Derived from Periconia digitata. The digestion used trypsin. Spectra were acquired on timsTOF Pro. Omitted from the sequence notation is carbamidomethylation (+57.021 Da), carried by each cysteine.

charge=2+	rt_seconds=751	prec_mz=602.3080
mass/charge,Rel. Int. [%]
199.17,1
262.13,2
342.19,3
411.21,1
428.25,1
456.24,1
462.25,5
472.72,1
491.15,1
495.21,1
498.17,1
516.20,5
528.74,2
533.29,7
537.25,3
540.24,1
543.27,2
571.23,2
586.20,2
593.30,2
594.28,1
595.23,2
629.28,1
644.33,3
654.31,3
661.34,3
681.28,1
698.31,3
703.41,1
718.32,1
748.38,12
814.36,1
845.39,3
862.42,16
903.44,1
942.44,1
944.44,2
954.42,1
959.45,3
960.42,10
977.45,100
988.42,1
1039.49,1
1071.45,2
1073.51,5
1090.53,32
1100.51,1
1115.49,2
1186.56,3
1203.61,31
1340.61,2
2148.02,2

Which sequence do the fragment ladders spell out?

The uncharged mass of the precursor at m/z 602.3080 (2+) is 1202.601 Da.

y series, C-terminal end first, starting from the mass of water plus a proton (19.018):
y2 262.13: +243.11 = maybe D + K, or G + W; order not shown
y4 462.25: +200.12 = maybe L/I + S, or T + V; order not shown
y5 533.29: +71.04 = A
y6 661.34: +128.05 = Q
y7 748.38: +87.04 = S
y8 862.42: +114.04 = N
y9 977.45: +115.03 = D
y10 1090.53: +113.08 = L/I
Beyond the last y ion, up to the whole peptide (MH+): 113.08 = L/I

Here is the b series, read from the N-terminus and starting from a proton (1.007):
b? 342.19: +341.18 = a gap of unknown composition
b? 456.24: +114.05 = N
b? 543.27: +87.03 = S

Together the steps give LLDNSQA<gap 200.12><gap 243.11>, with each open stretch written as its mass. Read L as L or I.

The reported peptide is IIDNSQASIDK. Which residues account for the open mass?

Gap 200.12 -> SI (200.116)
Gap 243.11 -> DK (243.122)
The peptide's calculated mass is 1202.614 Da.

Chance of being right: 99%
Ions assigned:
y2+	262.13
b3+	342.19
b4+	456.24
y4+	462.25
y5+	533.29
y10-NH3++	537.25
b5+	543.27
precursor-H2O++	593.30
b6-NH3+	654.31
y6+	661.34
y7+	748.38
y8-NH3+	845.39
y8+	862.42
y9-H2O+	959.45
y9-NH3+	960.42
y9+	977.45
b10-H2O+	1039.49
y10-NH3+	1073.51
y10+	1090.53
precursor+	1203.61